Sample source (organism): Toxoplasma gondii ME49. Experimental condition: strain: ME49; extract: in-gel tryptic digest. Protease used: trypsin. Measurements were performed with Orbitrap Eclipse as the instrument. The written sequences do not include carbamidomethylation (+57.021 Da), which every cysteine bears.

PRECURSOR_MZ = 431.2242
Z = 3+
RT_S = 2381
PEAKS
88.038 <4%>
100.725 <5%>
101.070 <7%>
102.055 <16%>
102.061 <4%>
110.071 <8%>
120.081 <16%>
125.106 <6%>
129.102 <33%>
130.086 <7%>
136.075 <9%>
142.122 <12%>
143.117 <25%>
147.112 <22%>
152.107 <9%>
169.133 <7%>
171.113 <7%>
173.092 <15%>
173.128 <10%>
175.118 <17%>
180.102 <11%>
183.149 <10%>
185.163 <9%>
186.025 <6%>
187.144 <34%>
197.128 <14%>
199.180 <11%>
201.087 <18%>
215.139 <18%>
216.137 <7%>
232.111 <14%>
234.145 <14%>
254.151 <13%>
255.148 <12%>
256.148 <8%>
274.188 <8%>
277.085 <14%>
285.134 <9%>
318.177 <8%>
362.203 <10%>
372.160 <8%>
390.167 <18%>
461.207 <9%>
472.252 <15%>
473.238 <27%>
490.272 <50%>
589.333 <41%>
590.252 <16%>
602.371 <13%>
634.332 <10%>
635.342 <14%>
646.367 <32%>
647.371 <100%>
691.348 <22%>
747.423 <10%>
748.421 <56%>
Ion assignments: 101.07 is imm. Q, 102.06 is imm. E, 129.10 is y1-H2O+, 130.09 is y1-NH3+, 147.11 is y1+, 173.09 is a2+, 201.09 is b2+, 216.14 is y2-H2O+, 234.15 is y2+, 362.20 is y3+, 372.16 is int. EIM(ox)-H2O, 390.17 is int. EIM(ox), 461.21 is b4+, 472.25 is y4-H2O+, 473.24 is y4-NH3+, 490.27 is y4+, 589.33 is y5+, 590.25 is b5+
Best match: AEIM(ox)EIVQQSK (0.99)
Calculated monoisotopic mass: 1290.6490 Da; Bonds covered: 8 of 10; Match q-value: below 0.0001; Organism: Toxoplasma gondii; Observed mass: 1290.651 Da